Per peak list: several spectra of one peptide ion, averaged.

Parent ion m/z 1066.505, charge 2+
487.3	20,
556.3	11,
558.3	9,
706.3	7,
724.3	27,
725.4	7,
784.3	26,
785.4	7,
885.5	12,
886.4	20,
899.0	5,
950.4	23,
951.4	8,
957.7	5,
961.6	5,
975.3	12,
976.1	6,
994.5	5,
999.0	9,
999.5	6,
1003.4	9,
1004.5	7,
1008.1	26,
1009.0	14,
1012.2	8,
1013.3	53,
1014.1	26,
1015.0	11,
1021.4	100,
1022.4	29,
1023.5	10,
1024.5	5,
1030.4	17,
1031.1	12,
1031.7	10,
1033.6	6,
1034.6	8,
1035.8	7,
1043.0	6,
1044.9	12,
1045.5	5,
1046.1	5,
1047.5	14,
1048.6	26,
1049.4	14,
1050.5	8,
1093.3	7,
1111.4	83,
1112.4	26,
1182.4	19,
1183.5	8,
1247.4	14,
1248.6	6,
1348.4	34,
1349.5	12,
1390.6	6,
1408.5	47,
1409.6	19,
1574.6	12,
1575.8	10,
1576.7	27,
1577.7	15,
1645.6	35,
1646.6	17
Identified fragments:
y6 487.3
b5 556.3
y7 558.3
b7-H2O 706.3
b7 724.3
b7 13C 725.4
y9 784.3
y9 13C 785.4
y10 885.5
b9 950.4
b9 13C 951.4
b10-H2O 1003.4
b10 1021.4
b10 13C 1022.4
y12-H2O 1093.3
y12 1111.4
y12 13C 1112.4
y13 1182.4
y13 13C 1183.5
b12 1247.4
b12 13C 1248.6
b13 1348.4
b13 13C 1349.5
y15-H2O 1390.6
y15 1408.5
y15 13C 1409.6
b15 1574.6
y17 1576.7
y17 13C 1577.7
b16 1645.6
b16 13C 1646.6
Match: LSPEEPAPEAPETPEAPGGSAV
Match confidence: probable, 90%
Calculated monoisotopic mass: 2130.9957 Da
Explained intensity: 63%
Cleavages seen: 8 of 21
Protein's organism: Rattus norvegicus

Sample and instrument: The sample analysed here came from Rattus norvegicus. Fragmentation | CID. MS2 resolution: low (0.5 m/z tolerance).